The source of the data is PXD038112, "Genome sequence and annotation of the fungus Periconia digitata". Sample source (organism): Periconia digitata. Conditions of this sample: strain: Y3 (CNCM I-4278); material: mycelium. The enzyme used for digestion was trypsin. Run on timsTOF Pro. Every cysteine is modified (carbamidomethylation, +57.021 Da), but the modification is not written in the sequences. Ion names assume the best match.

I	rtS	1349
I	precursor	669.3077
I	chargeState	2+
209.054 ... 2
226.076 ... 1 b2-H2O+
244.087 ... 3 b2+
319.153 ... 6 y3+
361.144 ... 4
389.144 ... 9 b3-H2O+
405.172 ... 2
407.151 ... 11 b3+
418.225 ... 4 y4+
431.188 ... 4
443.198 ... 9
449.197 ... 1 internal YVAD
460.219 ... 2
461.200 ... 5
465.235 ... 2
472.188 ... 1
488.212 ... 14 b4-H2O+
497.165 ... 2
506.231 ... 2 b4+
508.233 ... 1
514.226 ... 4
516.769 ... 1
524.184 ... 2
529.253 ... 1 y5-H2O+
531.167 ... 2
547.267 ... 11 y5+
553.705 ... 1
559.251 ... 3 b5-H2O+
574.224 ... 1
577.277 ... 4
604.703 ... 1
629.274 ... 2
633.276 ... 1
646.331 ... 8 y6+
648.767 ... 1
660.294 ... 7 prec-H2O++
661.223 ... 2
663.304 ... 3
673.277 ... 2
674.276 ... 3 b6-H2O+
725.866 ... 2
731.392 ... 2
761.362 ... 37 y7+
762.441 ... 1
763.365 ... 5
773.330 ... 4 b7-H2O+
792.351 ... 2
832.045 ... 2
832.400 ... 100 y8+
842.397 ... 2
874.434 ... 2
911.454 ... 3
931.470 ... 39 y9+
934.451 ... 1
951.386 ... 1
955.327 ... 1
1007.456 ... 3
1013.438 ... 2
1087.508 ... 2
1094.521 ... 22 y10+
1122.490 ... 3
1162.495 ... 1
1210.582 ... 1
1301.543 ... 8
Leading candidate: ENYVADVEVDGK
Est. probability: 99%
Next best: none in contention
PTMs: none | Calculated monoisotopic mass: 1336.6147 Da | Error: -10.3 ppm | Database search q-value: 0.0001 | Source protein: GTP-binding protein rhoA (PDIGIT_LOCUS11778, A0A9W4XXX3) | Location: 134-145 | Protein's organism: Periconia digitata | Measured neutral mass: 1336.601 Da | Stretches of unproven order: E1-N2, D10-K12